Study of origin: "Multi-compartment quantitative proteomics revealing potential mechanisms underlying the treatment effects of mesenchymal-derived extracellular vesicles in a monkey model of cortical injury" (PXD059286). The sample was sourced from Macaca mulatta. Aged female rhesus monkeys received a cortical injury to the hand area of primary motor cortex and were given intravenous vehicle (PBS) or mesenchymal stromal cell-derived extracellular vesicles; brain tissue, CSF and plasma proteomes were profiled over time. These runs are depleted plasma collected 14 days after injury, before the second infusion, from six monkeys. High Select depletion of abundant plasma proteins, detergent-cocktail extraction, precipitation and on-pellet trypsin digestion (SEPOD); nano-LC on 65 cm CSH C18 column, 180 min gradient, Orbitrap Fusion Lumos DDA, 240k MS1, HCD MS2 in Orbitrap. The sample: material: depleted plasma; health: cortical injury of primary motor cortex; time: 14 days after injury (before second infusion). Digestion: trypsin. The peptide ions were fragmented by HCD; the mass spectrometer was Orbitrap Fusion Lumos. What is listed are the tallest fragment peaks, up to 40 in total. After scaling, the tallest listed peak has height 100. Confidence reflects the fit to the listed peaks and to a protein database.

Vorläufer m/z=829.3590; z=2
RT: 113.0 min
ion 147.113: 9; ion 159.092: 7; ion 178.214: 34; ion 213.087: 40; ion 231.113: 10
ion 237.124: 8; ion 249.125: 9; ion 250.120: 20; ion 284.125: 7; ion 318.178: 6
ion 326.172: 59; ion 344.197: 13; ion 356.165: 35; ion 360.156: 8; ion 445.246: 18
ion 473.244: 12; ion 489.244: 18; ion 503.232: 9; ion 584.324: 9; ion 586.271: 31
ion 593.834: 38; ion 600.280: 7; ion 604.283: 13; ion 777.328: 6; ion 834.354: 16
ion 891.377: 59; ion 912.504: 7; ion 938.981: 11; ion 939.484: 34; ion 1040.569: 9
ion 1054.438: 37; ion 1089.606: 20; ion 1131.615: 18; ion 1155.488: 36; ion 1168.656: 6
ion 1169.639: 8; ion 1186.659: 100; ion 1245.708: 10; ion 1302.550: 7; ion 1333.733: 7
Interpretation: C(pyrocam)VLFTYGGC(cam)QGNGNK
Confidence in the match: fair
Other possibilities: none in contention
Marked peaks: 147.113 -> y1 | 318.178 -> y3 | 489.244 -> y5 | 777.328 -> y7 | 834.354 -> y8 | 891.377 -> y9 | 1054.438 -> y10 | 1155.488 -> y11 | 1302.550 -> y12 | 356.165 -> b3 | 503.232 -> b4 | 604.283 -> b5 | 600.280 -> y6-NH3 | 586.271 -> b5-H2O